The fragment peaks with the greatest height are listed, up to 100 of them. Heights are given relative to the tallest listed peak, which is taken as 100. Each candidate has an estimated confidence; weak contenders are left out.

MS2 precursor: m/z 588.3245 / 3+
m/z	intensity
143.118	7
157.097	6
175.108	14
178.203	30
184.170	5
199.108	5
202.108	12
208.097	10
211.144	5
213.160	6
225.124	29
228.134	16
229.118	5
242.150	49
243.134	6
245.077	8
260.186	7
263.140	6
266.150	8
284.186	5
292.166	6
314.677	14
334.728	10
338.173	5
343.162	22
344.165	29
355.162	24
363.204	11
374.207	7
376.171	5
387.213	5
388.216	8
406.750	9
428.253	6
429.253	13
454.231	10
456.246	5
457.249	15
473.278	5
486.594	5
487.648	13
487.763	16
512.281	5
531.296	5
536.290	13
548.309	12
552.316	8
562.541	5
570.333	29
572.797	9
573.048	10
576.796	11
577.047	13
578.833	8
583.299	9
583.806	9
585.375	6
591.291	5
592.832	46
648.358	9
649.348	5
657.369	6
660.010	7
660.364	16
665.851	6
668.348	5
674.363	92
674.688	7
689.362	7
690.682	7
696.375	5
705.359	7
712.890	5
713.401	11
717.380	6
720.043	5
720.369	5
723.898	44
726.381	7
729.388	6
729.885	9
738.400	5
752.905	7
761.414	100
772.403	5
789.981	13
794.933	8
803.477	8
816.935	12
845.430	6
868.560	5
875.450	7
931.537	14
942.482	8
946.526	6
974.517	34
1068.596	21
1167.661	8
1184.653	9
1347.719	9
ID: IQPEQVHQRVPLYVG, 0.99
Mods: none
Molecular formula: C80H127N23O22
Monoisotopic mass: 1761.9526 Da
Explained intensity: 30%
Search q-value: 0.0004
Peak assignments: 157.097 = y(2)-H2O, 175.108 = y(2), 225.124 = b(2)-NH3, 242.150 = b(2), 338.173 = y(3), 355.162 = internal QPE, 374.207 = internal PLY, 454.231 = internal PEQV, 473.278 = internal VPLY, 548.309 = y(5), 591.291 = internal PEQVH, 648.358 = y(11)(2+), 712.890 = y(12)(2+), 713.401 = b(12)(2+), 752.905 = y(13)-NH3(2+), 761.414 = y(13)(2+), 794.933 = b(13)(2+), 803.477 = y(7), 816.935 = y(14)-NH3(2+), 931.537 = y(8), 942.482 = b(8)-H2O, 1068.596 = y(9), 1167.661 = y(10)

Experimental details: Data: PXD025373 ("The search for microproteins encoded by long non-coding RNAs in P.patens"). Sample source (organism): Physcomitrium patens. Undigested sample; no protease applied. Fragmentation by HCD; spectra measured on Q Exactive HF.